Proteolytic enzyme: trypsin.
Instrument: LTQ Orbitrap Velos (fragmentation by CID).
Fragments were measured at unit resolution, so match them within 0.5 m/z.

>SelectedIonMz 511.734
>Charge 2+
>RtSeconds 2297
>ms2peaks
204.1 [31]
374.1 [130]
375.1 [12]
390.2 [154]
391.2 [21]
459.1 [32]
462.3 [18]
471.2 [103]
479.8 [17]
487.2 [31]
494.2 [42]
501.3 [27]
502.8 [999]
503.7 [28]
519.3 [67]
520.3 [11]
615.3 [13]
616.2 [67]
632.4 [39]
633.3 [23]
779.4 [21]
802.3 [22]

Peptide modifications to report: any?
Yes. Modification(s): oxidation on M3.

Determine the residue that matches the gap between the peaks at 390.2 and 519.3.
The gap comes to 129.1. The residue that fits is glutamate (E), residue mass 129.0.

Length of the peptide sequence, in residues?
8 residues long.

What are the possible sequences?
QDM[Oxidation]LEWGK, probability 99%

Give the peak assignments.
204.1 = y2, 390.2 = y3, 519.3 = y4, 632.4 = y5, 779.4 = y6, 633.3 = b5, 501.3 = y4-H2O, 374.1 = b3-NH3, 487.2 = b4-NH3, 616.2 = b5-NH3, 802.3 = b6-NH3, 502.8 = precursor-H2O++, 375.1 = b3-NH3 iso1, 520.3 = y4 iso1

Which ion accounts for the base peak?
It is precursor-H2O++ at m/z 502.8: the whole peptide after loss of water.

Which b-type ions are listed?
b5.

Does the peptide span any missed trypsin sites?
Missed cleavages: none.

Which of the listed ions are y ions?
y2, y3, y4, y5 and y6.